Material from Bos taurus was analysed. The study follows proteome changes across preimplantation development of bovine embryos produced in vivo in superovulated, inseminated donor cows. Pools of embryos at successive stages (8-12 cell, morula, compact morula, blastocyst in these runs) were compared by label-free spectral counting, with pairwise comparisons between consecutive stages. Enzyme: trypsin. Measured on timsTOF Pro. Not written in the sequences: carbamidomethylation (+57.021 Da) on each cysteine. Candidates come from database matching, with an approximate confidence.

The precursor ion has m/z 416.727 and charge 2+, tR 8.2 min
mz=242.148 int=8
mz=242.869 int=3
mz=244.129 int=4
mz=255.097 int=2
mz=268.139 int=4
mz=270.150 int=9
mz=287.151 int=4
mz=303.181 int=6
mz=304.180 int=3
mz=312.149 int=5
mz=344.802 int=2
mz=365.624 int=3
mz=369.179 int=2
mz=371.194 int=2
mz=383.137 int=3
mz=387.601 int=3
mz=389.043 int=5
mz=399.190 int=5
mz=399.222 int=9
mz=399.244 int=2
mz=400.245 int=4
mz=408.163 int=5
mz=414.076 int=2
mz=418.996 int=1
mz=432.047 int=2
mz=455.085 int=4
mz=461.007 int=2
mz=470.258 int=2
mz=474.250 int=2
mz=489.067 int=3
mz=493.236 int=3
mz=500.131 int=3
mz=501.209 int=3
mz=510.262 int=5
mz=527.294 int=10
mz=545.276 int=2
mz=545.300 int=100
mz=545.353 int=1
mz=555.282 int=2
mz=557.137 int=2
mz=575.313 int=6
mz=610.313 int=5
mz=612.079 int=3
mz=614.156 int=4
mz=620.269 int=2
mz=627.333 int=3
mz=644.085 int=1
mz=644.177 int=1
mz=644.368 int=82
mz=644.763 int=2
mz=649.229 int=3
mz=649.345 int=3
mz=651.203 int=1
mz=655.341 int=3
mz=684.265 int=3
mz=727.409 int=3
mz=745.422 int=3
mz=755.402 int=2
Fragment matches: int. IQ at 242.148; b3-H2O at 270.150; y2 at 303.181; int. EIQ at 371.194; b4-H2O at 399.190; int. VEIQ at 470.258; y4-H2O at 527.294; y4 at 545.300; y5 at 644.368; y6-H2O at 727.409; y6 at 745.422
Suggested sequence: STVEIQR, 95%
Monoisotopic mass: 831.4450 Da | Intensity explained: 62% | Backbone bonds with an ion: 4 of 6 | Source protein: NACHT domain-containing protein (LOC100301263, G3N2C1) | Organism: Bos taurus | Order not shown by the fragments: E4-I5, Q6-R7